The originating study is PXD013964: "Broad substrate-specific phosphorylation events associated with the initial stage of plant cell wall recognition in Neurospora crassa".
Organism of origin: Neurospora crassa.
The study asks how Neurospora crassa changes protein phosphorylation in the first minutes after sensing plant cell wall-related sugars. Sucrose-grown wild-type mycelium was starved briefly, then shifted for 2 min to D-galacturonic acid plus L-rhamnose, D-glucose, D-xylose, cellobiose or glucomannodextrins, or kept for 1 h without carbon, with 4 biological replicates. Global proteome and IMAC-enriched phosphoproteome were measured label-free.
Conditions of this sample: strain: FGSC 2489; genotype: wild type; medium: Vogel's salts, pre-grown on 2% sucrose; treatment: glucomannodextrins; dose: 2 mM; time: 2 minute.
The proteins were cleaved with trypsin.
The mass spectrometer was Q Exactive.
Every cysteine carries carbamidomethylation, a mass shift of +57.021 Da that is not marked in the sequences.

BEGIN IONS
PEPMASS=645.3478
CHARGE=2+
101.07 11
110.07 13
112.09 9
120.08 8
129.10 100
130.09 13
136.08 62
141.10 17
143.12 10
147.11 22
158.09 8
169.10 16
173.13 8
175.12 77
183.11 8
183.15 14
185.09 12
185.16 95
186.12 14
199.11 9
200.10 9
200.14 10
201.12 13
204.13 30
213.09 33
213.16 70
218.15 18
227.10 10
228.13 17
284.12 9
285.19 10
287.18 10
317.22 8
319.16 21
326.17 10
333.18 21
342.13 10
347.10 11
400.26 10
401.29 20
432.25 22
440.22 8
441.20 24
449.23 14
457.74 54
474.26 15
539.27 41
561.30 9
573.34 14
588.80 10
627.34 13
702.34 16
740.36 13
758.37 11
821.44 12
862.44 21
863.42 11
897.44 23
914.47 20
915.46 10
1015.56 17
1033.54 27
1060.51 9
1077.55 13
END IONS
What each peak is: {"175.12": "y1 +R", "573.34": "y4 +ELR", "914.47": "y7 +PED", "457.74": "y7 2+", "1077.55": "y8 +Y", "539.27": "y8 2+", "588.80": "y9 2+ +V", "213.16": "b2 +IV", "158.09": "y1-NH3", "897.44": "y7-NH3", "449.23": "y7-NH3 2+", "1060.51": "y8-NH3", "185.16": "a2", "342.13": "PED internal", "740.36": "PEDELR internal", "112.09": "imm(R-NH3)", "136.08": "imm(Y)"}
Likeliest peptide: IVYPEDELRR (confidence 99%)
Modifications: none | Elemental formula: C57H92N16O18 | Precursor mass error: +2.7 ppm | Backbone bonds with an ion: 5 of 9 | Order taken from the database: P4-D6, E7-R9